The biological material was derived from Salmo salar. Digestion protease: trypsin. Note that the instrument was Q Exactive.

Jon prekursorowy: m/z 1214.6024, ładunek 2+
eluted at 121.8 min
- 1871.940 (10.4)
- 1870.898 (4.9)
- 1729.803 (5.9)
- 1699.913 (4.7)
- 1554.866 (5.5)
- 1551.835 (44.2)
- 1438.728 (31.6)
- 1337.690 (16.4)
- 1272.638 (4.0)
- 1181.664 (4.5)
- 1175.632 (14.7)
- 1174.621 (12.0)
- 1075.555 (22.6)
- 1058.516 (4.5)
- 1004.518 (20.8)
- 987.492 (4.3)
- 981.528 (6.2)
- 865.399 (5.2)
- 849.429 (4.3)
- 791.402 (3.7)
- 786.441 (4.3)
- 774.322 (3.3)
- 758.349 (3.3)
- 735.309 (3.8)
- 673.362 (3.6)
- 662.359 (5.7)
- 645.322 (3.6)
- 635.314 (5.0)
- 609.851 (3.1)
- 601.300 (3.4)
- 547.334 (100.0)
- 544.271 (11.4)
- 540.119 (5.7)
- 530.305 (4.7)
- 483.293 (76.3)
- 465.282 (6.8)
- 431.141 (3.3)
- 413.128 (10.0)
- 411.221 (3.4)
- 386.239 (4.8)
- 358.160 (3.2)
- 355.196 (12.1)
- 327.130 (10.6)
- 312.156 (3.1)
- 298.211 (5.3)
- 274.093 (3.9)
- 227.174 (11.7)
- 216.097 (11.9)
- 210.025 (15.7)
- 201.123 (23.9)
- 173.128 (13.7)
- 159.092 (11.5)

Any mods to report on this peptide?
Negative.

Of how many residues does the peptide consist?
Its length is 21 residues.

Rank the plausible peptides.
1) SIVEEGDFITYVANVEDPFKR 0.99

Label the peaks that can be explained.
- y4, 547.334
- y5 +D, 662.359
- y6 +E, 791.402
- y8 +NV, 1004.518
- y9 +A, 1075.555
- y10 +V, 1174.621
- y11 +Y, 1337.690
- y12 +T, 1438.728
- y13 +I, 1551.835
- y16 +GDF, 1870.898
- b2 +SI, 201.123
- y4-NH3, 530.305
- y8-NH3, 987.492
- y9-NH3, 1058.516
- b4-H2O, 411.221
- a2, 173.128
- int. VEE, 358.160
- int. EEGD, 431.141
- y10 isotope, 1175.632

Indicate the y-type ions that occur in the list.
y4, y5, y6, y8, y9, y10, y11, y12, y13 and y16.

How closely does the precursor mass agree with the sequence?
Calculated m/z: 1214.6052; error: -2.3 ppm.